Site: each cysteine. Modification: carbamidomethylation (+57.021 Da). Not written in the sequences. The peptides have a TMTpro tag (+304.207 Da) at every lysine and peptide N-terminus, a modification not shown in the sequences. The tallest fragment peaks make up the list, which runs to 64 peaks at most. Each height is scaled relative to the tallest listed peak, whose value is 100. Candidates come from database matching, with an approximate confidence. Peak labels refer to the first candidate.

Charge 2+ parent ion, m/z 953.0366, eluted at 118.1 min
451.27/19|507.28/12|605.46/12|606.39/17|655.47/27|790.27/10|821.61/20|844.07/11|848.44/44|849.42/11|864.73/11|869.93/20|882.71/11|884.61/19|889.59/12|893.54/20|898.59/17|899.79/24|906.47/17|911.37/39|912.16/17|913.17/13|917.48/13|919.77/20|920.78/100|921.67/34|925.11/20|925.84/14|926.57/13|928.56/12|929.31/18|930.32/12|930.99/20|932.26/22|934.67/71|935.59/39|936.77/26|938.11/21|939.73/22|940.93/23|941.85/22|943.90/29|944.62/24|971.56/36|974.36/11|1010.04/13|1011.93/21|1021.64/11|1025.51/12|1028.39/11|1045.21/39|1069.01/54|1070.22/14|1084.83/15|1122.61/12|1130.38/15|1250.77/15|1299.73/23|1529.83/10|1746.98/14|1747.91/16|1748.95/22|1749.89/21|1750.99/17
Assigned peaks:
  451.27 y1 +K
  655.47 y3 +GF
  884.61 y5 +TQ
  971.56 y6 +S
  1084.83 y7 +I
  1299.73 y9 +SQ
  1529.83 y11 +MV
  507.28 b2 +AM
  606.39 b3 +V
  821.61 b5 +SQ
  934.67 b6 +I
  1021.64 b7 +S
  1122.61 b8 +T
  1250.77 b9 +Q
  917.48 b6-NH3
  943.90 parent-H2O++
  935.59 b6 isotope
Suggested sequence: AMVSQISTQGFK, firm
Theoretical neutral mass: 1904.0687 Da
Precursor mass error: -5.3 ppm
Explained intensity: 28%
Backbone bonds with an ion: 9 of 11
Source protein: Ubinuclein-2 (UBN2, Q6ZU65)
Species: Homo sapiens
Observed mass: 1904.059 Da
Residues the ladder does not order: S4-Q5, G10-F11

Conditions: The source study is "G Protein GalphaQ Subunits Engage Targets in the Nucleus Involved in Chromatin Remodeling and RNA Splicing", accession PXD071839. Organism of origin: Homo sapiens. Recorded for this sample: strain: HEK293A; material: cells; extract: streptavidin pulldown of biotinylated proteins; multiplexed conditions: Galphaq(Q209L)-TurboID, Galphaq(wild type)-TurboID, TurboID-CaaX control. The digestion used trypsin. Acquisition details: instrument Orbitrap Fusion, fragmentation CID. Expect fragment mass errors of up to 0.5 m/z.